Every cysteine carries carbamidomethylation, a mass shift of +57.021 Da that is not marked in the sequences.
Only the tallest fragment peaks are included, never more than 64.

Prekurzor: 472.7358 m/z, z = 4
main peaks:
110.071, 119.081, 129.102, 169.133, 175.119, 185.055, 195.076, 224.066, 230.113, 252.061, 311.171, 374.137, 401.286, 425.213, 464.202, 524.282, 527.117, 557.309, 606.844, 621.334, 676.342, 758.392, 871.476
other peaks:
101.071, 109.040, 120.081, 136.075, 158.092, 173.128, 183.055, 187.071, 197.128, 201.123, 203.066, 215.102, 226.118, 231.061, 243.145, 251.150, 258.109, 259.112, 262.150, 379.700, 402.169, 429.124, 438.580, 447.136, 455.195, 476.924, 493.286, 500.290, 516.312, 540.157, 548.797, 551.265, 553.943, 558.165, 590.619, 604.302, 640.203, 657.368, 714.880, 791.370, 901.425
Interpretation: TQDDDTVNKLHPVYSR 99%
PTMs: none
Molecular formula: C80H126N24O29
Calculated mass: 1886.9123 Da
Protein match: Inositol hexakisphosphate and diphosphoinositol-pentakisphosphate kinase 2 (PPIP5K2, O43314)
Position in protein: 793-808
Protein's organism: Homo sapiens
Precursor neutral mass: 1886.914 Da
What each peak is: 175.12: y1, 262.15: y2, 425.21: y3, 524.28: y4, 621.33: y5, 311.17: y5^2, 758.39: y6, 379.70: y6^2, 871.48: y7, 500.29: y8^2, 557.31: y9^2, 606.84: y10^2, 657.37: y11^2, 438.58: y11^3, 714.88: y12^2, 476.92: y12^3, 230.11: b2, 158.09: y1-17, 604.30: y5-17, 548.80: y9-17^2, 558.17: b5-17, 169.13: PV-28 internal, 173.13: TV-28 internal, 197.13: PV internal, 201.12: TV internal, 203.07: DD-28 internal, 231.06: DD internal, 243.15: NK internal, 251.15: LH internal, 447.14: DDDT internal, 493.29: NKLH internal, 101.07: imm(Q), 110.07: imm(H), 136.08: imm(Y)

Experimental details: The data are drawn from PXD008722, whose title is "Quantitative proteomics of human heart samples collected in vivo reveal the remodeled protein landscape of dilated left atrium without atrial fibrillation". Sample organism: Homo sapiens. Proteins were subjected to digestion with trypsin. Note that the data were acquired on Q Exactive with HCD fragmentation.